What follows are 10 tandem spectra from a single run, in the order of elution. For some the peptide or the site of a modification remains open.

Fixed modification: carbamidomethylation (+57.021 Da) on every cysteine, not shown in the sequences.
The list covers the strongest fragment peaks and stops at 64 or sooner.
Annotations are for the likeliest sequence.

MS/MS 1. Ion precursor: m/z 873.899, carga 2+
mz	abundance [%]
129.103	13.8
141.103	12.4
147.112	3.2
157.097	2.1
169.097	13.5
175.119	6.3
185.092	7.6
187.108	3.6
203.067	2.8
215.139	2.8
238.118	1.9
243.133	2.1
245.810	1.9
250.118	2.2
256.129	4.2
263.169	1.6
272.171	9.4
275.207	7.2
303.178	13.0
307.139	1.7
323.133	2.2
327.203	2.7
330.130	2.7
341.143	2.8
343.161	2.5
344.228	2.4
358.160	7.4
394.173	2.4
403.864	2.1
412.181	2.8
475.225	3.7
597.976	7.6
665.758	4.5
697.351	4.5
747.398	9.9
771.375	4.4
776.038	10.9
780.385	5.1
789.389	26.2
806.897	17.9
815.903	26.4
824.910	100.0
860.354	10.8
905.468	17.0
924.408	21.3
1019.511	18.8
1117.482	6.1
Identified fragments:
824.910  p-H3PO4++
789.389  y_16-H3PO4++
1019.511  y_10-H3PO4
905.468  y_9-H3PO4
129.103  y_1-H2O
169.097  b_2
141.103  a_2
747.398  y_7-H3PO4
185.092  internal PS
275.207  y_2
1117.482  y_10
697.351  y_14-H3PO4++
256.129  b_3
147.112  y_1
412.181  b_5-H2O
343.161  b_4
344.228  y_3-H3PO4
157.097  internal PS-CO
238.118  b_3-H2O
Proposed sequence: APSSSSLNSATSSQS[+79.9663]KK, about even, 55%; alternatively APSSSSLNSATS[+79.9663]SQSKK, less likely, 20%; alternatively APSSSSLNSATSS[+79.9663]QSKK, less likely, 15%; alternatively APSSSSLNSAT[+79.9663]SSQSKK, less likely, 10%
Positional isomers that this scan does not fully resolve.

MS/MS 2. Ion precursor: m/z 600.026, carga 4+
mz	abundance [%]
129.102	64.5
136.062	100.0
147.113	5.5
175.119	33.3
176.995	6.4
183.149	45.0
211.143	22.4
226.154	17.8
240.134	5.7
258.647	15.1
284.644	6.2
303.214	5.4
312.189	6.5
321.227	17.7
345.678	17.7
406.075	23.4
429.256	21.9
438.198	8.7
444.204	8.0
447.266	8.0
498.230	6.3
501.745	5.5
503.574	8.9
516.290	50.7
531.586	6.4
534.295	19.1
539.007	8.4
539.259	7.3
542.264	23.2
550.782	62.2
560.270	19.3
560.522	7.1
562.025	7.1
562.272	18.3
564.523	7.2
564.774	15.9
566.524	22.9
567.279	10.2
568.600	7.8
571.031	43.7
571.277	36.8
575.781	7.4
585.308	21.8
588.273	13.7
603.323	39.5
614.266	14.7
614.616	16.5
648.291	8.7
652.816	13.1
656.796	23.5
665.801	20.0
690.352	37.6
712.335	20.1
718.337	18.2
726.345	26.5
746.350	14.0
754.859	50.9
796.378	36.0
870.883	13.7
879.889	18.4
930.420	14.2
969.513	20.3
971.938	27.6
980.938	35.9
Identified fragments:
754.859  b_14++
516.290  y_5-H3PO4
603.323  y_6-H3PO4
690.352  y_7-H3PO4
796.378  b_15-H2O++
980.938  y_19-H3PO4++
175.119  y_1
726.345  b_13++
429.256  y_4-H3PO4
969.513  b_9
665.801  y_13-H3PO4++
879.889  y_17-H3PO4++
226.154  b_2
345.678  y_7-H3PO4++
321.227  b_3-H2O
258.647  y_5-H3PO4++
614.266  y_5
930.420  y_18-H3PO4++
746.350  b_14-NH3++
652.816  b_12-H2O++
503.574  b_14+++
312.189  internal PLT
303.214  y_2
Proposed sequence: KPLTTSGFHHSEEGTSSSGS[+79.9663]KR, about even, 60%; alternatively KPLTTSGFHHSEEGTSSS[+79.9663]GSKR, less likely, 30%
Positional isomers that this scan does not fully resolve.

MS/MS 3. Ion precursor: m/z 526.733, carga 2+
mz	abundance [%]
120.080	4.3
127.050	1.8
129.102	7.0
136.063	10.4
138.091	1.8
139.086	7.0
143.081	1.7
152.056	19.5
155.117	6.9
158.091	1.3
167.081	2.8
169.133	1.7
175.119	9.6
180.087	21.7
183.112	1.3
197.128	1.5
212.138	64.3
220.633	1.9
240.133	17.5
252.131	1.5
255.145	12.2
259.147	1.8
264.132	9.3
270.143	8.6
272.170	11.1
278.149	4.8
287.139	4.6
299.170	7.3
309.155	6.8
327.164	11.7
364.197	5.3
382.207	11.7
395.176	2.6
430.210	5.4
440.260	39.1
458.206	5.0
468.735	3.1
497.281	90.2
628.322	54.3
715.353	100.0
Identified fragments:
715.353  y_7
497.281  y_5
628.322  y_6
440.260  y_4
240.133  b_3-H3PO4
255.145  y_2-NH3
327.164  b_4-H3PO4
272.170  y_2
175.119  y_1
458.206  b_5-H3PO4
127.050  b_2-H3PO4
158.091  y_1-NH3
Proposed sequence: GS[+79.9663]LSMGPAPR, almost certain, 99%

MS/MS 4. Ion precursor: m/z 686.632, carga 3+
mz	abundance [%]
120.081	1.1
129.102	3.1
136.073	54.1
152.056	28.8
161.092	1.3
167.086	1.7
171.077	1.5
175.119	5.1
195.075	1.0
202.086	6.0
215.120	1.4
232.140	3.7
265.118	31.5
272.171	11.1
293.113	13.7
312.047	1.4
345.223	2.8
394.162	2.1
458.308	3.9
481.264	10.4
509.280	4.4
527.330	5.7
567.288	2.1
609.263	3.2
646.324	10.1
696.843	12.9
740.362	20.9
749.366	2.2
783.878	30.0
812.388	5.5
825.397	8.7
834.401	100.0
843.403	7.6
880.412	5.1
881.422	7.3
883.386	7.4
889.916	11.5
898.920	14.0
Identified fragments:
834.401  y_16-H3PO4++
136.073  Imm-Y
265.118  a_2
783.878  y_15-H3PO4++
740.362  y_14-H3PO4++
898.920  y_17-H3PO4++
293.113  b_2
696.843  y_13-H3PO4++
481.264  y_8-H3PO4++
646.324  y_12-H3PO4++
883.386  y_16++
527.330  y_5-H3PO4
175.119  y_1
458.308  y_4
232.140  y_2
345.223  y_3
394.162  b_3
567.288  y_10-H3PO4++
Proposed sequence: YETSSTSAGDRYDS[+79.9663]LLGR, almost certain, 99%

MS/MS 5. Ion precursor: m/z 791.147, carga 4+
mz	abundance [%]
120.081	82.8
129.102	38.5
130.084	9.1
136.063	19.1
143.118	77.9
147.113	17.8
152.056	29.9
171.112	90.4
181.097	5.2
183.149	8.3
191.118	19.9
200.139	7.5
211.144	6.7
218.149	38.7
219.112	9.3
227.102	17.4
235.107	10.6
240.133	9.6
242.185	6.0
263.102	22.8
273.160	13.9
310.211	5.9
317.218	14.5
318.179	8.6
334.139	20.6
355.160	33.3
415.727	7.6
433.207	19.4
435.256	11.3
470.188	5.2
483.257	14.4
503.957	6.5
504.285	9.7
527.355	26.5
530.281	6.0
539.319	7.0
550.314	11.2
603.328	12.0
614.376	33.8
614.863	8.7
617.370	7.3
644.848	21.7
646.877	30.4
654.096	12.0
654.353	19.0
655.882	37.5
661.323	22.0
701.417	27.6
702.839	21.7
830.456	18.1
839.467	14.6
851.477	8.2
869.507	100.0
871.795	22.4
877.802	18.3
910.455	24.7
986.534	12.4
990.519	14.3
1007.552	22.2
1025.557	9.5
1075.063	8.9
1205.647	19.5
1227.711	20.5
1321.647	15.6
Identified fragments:
869.507  y_9
171.112  b_2
120.081  Imm-F
143.118  a_2
218.149  y_2
129.102  y_1-H2O
355.160  internal PEQ
701.417  y_7
527.355  y_5
910.455  y_25+++
263.102  internal FD
661.323  y_13++
702.839  y_14-H3PO4++
334.139  internal AFD
191.118  internal AF-CO
433.207  b_4
830.456  b_15++
147.113  y_1
227.102  internal PE
1321.647  y_13
317.218  y_3
483.257  internal PEQK
435.256  y_9++
235.107  internal FD-CO
1025.557  y_11-H3PO4
219.112  internal AF
130.084  y_1-NH3
1075.063  y_21-H3PO4++
318.179  b_3
183.149  internal PL-CO
200.139  y_2-H2O
211.144  internal PL
242.185  internal LK
310.211  internal PLV
470.188  internal DPEQ
Proposed sequence: VAFDPEQKPLHGVLKT[+79.9663]PTSS[+79.9663]PASSPLVAK, more likely than not, 75%; alternatively VAFDPEQKPLHGVLKT[+79.9663]PTS[+79.9663]SPASSPLVAK, less likely, 20%
Positional isomers that this scan does not fully resolve.

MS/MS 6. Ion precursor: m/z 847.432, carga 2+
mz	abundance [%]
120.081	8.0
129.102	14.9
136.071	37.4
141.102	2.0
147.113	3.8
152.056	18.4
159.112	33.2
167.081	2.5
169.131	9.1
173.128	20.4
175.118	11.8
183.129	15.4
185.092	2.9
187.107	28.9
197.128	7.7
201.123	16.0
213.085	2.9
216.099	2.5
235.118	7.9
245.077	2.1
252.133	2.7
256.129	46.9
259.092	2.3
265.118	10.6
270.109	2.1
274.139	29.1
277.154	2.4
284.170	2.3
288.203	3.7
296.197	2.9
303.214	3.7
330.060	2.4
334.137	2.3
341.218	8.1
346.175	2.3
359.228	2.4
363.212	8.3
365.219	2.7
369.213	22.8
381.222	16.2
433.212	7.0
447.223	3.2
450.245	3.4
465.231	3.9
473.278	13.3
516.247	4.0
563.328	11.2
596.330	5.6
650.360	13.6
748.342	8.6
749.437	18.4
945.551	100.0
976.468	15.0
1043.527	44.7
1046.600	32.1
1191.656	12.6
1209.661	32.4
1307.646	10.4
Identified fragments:
945.551  y_9-H3PO4
256.129  b_3-H2O
1043.527  y_9
159.112  a_2
1209.661  y_11-H3PO4
1046.600  y_10-H3PO4
274.139  b_3
187.107  b_2
369.213  b_4-H2O
173.128  internal SI-CO
749.437  y_7-H3PO4
381.222  y_3
201.123  internal SI
129.102  y_1-H2O
650.360  y_6-H3PO4
473.278  y_9-H3PO4++
563.328  y_5-H3PO4
265.118  internal YT
1307.646  y_11
748.342  y_6
363.212  y_3-H2O
235.118  internal PH
197.128  internal PV
465.231  y_8-NH3++
147.113  y_1
450.245  y_4-H3PO4
296.197  internal PVV
277.154  internal IY
284.170  y_2
Proposed sequence: SVSIYTPVVSLS[+79.9663]PHK, almost certain, 98%

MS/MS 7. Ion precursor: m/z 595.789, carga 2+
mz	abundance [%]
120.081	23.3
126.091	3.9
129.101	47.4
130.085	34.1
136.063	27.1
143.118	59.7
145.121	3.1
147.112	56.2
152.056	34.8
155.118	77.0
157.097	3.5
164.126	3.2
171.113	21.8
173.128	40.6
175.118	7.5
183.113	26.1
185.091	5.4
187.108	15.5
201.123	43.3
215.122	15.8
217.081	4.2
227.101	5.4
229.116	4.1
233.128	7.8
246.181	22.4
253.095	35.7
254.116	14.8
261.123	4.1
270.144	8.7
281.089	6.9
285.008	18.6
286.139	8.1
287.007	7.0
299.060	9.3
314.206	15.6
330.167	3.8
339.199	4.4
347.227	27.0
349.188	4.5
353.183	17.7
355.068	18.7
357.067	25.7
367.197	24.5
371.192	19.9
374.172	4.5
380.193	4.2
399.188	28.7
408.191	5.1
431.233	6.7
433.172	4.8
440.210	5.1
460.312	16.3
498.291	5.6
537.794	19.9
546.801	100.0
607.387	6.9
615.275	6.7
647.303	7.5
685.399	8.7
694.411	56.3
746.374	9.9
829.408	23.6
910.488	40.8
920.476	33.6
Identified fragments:
546.801  p-H3PO4++
694.411  y_6
147.112  y_1
129.101  y_1-H2O
910.488  y_8
253.095  a_2
130.085  y_1-NH3
399.188  b_4-H3PO4
347.227  y_3
183.113  b_2-H3PO4
120.081  Imm-F
246.181  y_2
460.312  y_4
314.206  internal LTV
746.374  b_7-H3PO4
270.144  b_3-H3PO4
281.089  b_2
339.199  y_6-NH3++
330.167  internal ISE
Proposed sequence: S[+79.9663]ISESFLTVK, almost certain, 99%

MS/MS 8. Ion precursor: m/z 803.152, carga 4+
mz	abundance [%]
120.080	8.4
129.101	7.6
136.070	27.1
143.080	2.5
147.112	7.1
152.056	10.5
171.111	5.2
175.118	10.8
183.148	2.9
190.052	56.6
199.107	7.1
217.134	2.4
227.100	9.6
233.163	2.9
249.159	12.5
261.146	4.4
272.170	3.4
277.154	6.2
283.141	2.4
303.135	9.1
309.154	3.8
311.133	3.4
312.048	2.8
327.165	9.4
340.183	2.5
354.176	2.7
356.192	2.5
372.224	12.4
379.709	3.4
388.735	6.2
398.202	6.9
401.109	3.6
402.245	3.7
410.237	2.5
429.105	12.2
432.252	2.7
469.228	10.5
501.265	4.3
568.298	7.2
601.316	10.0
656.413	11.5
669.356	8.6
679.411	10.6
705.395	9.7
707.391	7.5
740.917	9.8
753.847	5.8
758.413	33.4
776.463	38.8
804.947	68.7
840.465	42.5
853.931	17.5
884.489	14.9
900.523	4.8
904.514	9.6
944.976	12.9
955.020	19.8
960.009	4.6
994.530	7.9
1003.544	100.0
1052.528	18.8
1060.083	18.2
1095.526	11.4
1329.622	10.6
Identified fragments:
776.463  y_7
372.224  y_3
656.413  b_6
679.411  y_6
904.514  y_8
120.080  Imm-F
129.101  y_1-H2O
147.112  y_1
388.735  y_7++
900.523  b_8
Proposed sequence: KLFAPVPFPSGSTEDVS[+79.9663]PSGPQQPPPLPQK, less likely, 35%; alternatively KLFAPVPFPSGSTEDVSPS[+79.9663]GPQQPPPLPQK, less likely, 10%; alternatively KLFAPVPFPS[+79.9663]GSTEDVSPSGPQQPPPLPQK, less likely, 5%; alternatively KLFAPVPFPSGS[+79.9663]TEDVSPSGPQQPPPLPQK, less likely, 5%
Positional isomers that this scan does not fully resolve.

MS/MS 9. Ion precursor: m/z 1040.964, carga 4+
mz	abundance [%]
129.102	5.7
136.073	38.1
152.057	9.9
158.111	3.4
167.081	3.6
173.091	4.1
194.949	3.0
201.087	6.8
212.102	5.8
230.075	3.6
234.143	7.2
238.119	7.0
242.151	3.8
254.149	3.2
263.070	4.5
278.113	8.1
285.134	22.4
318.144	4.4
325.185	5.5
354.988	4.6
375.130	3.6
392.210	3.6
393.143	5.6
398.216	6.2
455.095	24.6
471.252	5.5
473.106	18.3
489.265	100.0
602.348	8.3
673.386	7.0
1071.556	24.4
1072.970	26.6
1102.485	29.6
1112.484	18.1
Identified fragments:
489.265  y_5
1071.556  y_11-H3PO4
285.134  b_2
602.348  y_6
234.143  y_2
673.386  y_7
201.087  internal AE
398.216  b_3
212.102  internal NP
129.102  y_1-H2O
471.252  y_5-H2O
325.185  internal PNL
173.091  internal AE-CO
230.075  internal DN
392.210  y_4
Proposed sequence: FHINWEDNTEKLEDAESS[+79.9663]NPNLQSLLS[+79.9663]TDALPSASK, less likely, 15%; alternatively FHINWEDNTEKLEDAES[+79.9663]SNPNLQSLLS[+79.9663]TDALPSASK, less likely, 10%; alternatively FHINWEDNTEKLEDAESSNPNLQS[+79.9663]LLS[+79.9663]TDALPSASK, less likely, 10%; alternatively FHINWEDNT[+79.9663]EKLEDAESSNPNLQSLLS[+79.9663]TDALPSASK, less likely, 5%
Positional isomers that this scan does not fully resolve.

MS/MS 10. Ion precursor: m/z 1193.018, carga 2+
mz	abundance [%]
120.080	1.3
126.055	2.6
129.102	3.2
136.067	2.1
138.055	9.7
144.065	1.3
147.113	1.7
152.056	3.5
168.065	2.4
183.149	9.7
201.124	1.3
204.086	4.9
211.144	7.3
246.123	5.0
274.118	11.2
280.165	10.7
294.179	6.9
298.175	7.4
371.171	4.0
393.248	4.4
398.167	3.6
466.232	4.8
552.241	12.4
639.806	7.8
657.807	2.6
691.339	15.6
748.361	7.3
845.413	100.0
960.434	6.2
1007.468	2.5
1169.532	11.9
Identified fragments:
845.413  y_9
691.339  y_7
274.118  b_2
280.165  internal PLS-H2O
183.149  internal PL-CO
298.175  internal PLS
748.361  y_8
211.144  internal PL
294.179  y_2
960.434  y_10
246.123  a_2
466.232  y_4
371.171  b_3
398.167  internal PGAGD
129.102  y_1-H2O
657.807  y_14-H3PO4++
1007.468  y_21-H3PO4++
147.113  y_1
120.080  Imm-F
201.124  internal LS
Proposed sequence: SWPLSISDSDS[+79.9663]GLDPGPGAGDFK, less likely, 35%; alternatively SWPLSISDS[+79.9663]DSGLDPGPGAGDFK, less likely, 25%; alternatively SWPLSIS[+79.9663]DSDSGLDPGPGAGDFK, less likely, 15%; alternatively SWPLS[+79.9663]ISDSDSGLDPGPGAGDFK, less likely, 15%
Positional isomers that this scan does not fully resolve.

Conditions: The specimen is from Homo sapiens. Sample details: material: cancer cell line. The digest was prepared with trypsin. The experiment used Q Exactive Plus as its mass spectrometer.